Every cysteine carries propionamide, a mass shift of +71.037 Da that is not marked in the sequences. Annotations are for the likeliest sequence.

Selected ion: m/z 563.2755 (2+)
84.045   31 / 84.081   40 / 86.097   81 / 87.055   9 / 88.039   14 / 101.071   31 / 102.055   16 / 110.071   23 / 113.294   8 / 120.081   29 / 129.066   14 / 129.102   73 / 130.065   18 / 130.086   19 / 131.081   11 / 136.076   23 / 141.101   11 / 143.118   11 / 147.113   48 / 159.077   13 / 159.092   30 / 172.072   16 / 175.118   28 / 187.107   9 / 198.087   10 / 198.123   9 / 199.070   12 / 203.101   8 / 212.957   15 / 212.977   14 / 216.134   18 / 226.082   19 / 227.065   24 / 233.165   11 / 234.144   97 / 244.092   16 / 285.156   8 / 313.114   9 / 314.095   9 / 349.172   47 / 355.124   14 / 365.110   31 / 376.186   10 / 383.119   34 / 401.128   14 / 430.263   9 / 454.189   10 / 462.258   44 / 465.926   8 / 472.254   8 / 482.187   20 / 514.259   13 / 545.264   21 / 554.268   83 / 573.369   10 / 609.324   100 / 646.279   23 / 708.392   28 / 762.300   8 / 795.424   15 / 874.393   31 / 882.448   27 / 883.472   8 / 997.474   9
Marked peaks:
| m/z | ion |
|---|---|
| 84.045 | Imm-Q-NH3 |
| 84.081 | Imm-K-NH3 |
| 86.097 | Imm-L/I |
| 88.039 | Imm-D |
| 101.071 | a1 |
| 120.081 | Imm-F |
| 129.102 | y1-H2O |
| 130.086 | y1-NH3 |
| 147.113 | y1 |
| 187.107 | int. SV |
| 216.134 | y2-H2O |
| 226.082 | b2-H2O |
| 227.065 | b2-NH3 |
| 234.144 | y2 |
| 244.092 | b2 |
| 313.114 | b3-H2O |
| 314.095 | b3-NH3 |
| 349.172 | y3 |
| 376.186 | int. FLD |
| 401.128 | b4-NH3 |
| 462.258 | y4 |
| 554.268 | prec-H2O²⁺ |
| 609.324 | y5 |
| 646.279 | b6-H2O |
| 708.392 | y6 |
| 795.424 | y7 |
| 874.393 | b8-H2O |
| 882.448 | y8 |
| 997.474 | y9 |
Possible identities: {"QDSSVFLDSK": "99%"}
Modifications: none
Elemental formula: C48H76N12O19
Theoretical neutral mass: 1124.5350 Da
Precursor mass error: +1.3 ppm
Explained intensity: 66%
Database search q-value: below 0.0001
Protein: Arf-GAP with coiled-coil, ANK repeat and PH domain-containing protein (ACAP2, A0AAA9TC46)
Protein positions: 635-644
Species: Bos taurus
Observed mass: 1124.536 Da
Order taken from the database: none

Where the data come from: The sample material stems from Bos taurus. The sample: strain: German Holstein; material: kidney cortex and medulla; medium: total mixed ration, 15% crude protein. Digestion of the proteins employed trypsin. The mass spectrometer used for acquisition was Q Exactive HF.